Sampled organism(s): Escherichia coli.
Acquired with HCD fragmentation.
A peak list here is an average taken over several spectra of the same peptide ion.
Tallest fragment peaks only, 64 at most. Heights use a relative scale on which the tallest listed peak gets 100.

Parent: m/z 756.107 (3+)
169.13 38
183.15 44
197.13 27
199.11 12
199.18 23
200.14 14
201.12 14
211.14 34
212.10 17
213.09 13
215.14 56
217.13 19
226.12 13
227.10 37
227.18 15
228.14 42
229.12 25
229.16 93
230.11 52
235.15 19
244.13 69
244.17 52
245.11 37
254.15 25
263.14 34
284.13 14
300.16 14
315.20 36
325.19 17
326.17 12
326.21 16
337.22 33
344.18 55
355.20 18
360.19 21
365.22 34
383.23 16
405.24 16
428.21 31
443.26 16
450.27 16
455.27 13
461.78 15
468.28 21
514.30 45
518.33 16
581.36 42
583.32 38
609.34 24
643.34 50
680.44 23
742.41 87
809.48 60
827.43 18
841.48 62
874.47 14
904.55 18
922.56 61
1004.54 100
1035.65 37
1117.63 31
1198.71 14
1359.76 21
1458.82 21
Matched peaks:
200.14	a2
228.14	b2
244.17	y2
254.15	internal PVG
300.16	internal VEA
315.20	y3
325.19	b3
355.20	internal PVGT
428.21	internal VEAQ
443.26	y4
468.28	internal PVGTL
514.30	y5
581.36	internal PVGTLL
643.34	y6
742.41	y7
841.48	y8
1004.54	y9
1117.63	y10
1359.76	y12
1458.82	y13
Top hit: [+43.0058]-ALPVGTLLVELIYVVEAQAPK
Confidence: 99%
Also possible: none
Mods: carbamylation on the N-terminus; Chemical formula: C106H176N24O30; Calculated monoisotopic mass: 2265.2984 Da; Protein: RNA polymerase-associated protein RapA (rapA, P60240); Species: Escherichia coli; Order not fixed by the main ion series: A1-L2, V4-L8, E10-L11, P20-K21